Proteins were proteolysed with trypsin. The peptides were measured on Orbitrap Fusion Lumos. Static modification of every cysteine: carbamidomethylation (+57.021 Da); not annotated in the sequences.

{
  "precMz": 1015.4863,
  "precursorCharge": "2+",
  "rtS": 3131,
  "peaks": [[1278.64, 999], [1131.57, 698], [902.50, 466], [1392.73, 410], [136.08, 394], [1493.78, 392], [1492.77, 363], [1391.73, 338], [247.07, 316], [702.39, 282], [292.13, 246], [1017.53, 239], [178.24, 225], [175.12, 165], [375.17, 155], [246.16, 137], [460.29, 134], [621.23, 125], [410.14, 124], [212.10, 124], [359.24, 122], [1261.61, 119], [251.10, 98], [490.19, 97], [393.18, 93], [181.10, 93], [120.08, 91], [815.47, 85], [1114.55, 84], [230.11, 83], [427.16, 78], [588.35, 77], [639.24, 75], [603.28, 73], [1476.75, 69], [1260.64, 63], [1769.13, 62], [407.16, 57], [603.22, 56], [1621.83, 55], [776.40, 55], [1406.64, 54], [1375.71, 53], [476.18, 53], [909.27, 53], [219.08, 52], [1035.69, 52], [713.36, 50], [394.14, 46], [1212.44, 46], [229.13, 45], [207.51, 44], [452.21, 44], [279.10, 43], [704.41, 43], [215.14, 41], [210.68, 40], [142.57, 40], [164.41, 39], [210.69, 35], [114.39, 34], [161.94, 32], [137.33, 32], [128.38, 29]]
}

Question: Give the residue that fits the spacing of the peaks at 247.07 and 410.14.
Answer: Observed difference: 163.07. Matching residue: tyrosine (Y). Residue mass: 163.06.

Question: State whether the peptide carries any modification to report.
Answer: None.

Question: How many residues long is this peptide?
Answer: Its length is 17 residues.

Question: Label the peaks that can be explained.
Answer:
mz,ion
175.12,y(1)
246.16,y(2)
359.24,y(3)
460.29,y(4)
588.35,y(5)
702.39,y(6)
815.47,y(7)
902.50,y(8)
1017.53,y(9)
1131.57,y(10)
1278.64,y(11)
1391.73,y(12)
1492.77,y(13)
247.07,b(2)
410.14,b(3)
639.24,b(5)
229.13,y(2)-NH3
1114.55,y(10)-NH3
1260.64,y(11)-H2O
1261.61,y(11)-NH3
621.23,b(5)-H2O
219.08,a(2)
212.10,int(QT-H2O)
215.14,int(TL)
230.11,int(QT)
251.10,int(DY-CO)
279.10,int(DY)
292.13,int(YQ)
375.17,int(YQT-H2O)
393.18,int(YQT)
407.16,int(DYQ)
120.08,Imm-F
136.08,Imm-Y
1392.73,y(12) 13C
1493.78,y(13) 13C

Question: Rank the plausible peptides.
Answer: MDYQTLFNDSINQTLAR
How sure: 0.99

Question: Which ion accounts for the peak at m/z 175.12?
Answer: Ion: y(1). m/z: 175.12. Corresponds to the last residue (R), charge 1+.

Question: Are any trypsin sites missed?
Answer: There are none.